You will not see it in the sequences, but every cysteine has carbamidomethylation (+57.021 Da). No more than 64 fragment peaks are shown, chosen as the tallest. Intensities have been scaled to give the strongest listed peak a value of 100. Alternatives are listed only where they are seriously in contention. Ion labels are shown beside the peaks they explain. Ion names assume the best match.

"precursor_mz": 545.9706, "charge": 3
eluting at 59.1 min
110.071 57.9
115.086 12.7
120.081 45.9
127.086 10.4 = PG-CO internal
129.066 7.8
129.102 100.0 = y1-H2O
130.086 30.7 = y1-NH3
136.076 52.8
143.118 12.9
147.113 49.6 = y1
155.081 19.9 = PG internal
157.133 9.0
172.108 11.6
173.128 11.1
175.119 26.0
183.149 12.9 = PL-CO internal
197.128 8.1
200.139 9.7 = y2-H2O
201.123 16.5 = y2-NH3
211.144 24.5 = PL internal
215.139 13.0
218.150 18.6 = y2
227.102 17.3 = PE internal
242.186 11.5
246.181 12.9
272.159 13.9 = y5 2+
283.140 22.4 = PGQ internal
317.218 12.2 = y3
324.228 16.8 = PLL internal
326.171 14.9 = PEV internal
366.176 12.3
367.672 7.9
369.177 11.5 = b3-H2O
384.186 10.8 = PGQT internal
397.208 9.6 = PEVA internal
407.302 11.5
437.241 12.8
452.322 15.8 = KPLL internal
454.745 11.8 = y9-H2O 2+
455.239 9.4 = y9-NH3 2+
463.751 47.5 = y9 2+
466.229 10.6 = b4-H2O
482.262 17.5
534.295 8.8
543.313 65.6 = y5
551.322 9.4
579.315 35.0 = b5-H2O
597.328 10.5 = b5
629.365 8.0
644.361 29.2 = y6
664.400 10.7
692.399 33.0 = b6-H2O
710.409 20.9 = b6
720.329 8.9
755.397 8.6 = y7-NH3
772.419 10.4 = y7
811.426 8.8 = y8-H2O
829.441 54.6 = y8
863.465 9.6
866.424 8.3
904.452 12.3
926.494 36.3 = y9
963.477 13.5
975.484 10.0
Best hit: EEKPLLPGQTPEVAK (0.99)
Modifications: none; Precursor mass error: +1.2 ppm; Bonds covered: 9 of 14; From protein: Protein NDRG2 (NDRG2, Q3ZBA8); Organism: Bos taurus; Residues the ladder does not order: E1-L5, P11-E12

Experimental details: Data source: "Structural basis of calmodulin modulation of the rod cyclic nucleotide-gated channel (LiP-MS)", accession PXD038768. Taxon: Bos taurus. Limited proteolysis coupled to mass spectrometry (LiP-MS) was used to map structural changes in the rod cyclic nucleotide-gated channel when it binds calmodulin, directly in native bovine rod outer segment membranes. Membrane suspensions were incubated with increasing amounts of calmodulin (0-3 ug) and briefly digested with proteinase K (LiP), or mock-treated with water as trypsin-only controls, in quadruplicates. The peptides come from proteins digested with trypsin. For these measurements the instrument was Orbitrap Exploris 480 and fragmentation was done by HCD.